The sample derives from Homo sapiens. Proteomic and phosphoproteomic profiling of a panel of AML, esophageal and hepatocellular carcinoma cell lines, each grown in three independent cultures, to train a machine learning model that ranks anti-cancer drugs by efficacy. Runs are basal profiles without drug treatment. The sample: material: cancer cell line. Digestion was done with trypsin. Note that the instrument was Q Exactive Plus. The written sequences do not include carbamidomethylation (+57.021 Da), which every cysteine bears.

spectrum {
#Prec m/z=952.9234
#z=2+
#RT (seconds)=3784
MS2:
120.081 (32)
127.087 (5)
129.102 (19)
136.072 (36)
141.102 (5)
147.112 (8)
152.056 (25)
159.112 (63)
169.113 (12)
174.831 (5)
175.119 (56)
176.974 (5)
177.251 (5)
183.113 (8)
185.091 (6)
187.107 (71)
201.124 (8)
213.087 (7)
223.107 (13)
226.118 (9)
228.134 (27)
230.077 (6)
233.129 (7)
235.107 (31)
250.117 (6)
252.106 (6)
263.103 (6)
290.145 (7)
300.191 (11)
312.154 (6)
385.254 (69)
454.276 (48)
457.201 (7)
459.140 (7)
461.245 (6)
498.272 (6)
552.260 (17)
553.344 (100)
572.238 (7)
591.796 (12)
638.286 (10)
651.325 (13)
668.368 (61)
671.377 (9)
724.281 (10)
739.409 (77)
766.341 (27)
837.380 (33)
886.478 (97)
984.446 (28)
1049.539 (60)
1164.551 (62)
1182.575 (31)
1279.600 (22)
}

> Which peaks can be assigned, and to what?
175.119 y(1)
385.254 y(3)
552.260 y(4)
651.325 y(5)
766.341 y(6)
837.380 y(7)
984.446 y(8)
187.107 b(2)
300.191 b(3)
454.276 y(4)-H3PO4
553.344 y(5)-H3PO4
668.368 y(6)-H3PO4
739.409 y(7)-H3PO4
886.478 y(8)-H3PO4
1049.539 y(9)-H3PO4
1164.551 y(10)-H3PO4
1279.600 y(11)-H3PO4
159.112 a(2)
228.134 int LN
230.077 int ND
457.201 int LNND
120.081 imm F

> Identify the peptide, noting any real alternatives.
SVLNNDDYFADVS(ph)PLR (confidence 0.99)

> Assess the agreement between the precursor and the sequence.
Theory gives m/z 952.9249; the error is then -1.6 ppm.

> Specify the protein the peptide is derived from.
Lysine-rich nucleolar protein 1 (KNOP1, Q1ED39), residues 30 to 45.

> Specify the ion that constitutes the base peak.
The ion y(5)-H3PO4 accounts for m/z 553.344: the last 5 residues (VSPLR), charge 1+ after loss of phosphoric acid.